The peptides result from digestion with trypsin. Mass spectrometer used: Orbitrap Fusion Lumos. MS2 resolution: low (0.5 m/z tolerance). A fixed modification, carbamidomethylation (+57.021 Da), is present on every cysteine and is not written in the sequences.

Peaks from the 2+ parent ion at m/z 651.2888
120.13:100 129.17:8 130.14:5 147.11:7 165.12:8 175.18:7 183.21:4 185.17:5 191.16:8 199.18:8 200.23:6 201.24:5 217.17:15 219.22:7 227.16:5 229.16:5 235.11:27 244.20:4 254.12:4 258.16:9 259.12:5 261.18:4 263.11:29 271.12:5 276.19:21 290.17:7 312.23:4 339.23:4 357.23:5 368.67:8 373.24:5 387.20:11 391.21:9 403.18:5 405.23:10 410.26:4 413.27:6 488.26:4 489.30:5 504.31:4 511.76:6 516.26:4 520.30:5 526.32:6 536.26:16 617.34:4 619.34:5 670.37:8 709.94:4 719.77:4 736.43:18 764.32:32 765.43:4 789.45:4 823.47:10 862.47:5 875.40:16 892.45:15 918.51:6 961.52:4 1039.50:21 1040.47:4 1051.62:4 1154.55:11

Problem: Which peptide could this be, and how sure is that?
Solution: FDFQDLMEEK
How sure: high, 99%
Next best: none close

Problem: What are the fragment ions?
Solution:
ion	m/z
y6	764.32
b2	263.11
a2	235.11
y2	276.19
y8	1039.50
y4	536.26
y7-17	875.40
y7	892.45
y9	1154.55
y3-18	387.20
y3	405.23
y2-18	258.16
y1-18	129.17
y1	147.11
y8 isotope	1040.47
b3	410.26
y6 isotope	765.43

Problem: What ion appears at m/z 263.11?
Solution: m/z 263.11, ion b2, the first 2 residues (FD), charge 1+.

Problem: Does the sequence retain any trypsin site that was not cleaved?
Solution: No, none.

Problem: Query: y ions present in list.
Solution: y1, y2, y3, y4, y6, y7, y8 and y9.

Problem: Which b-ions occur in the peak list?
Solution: b2 and b3.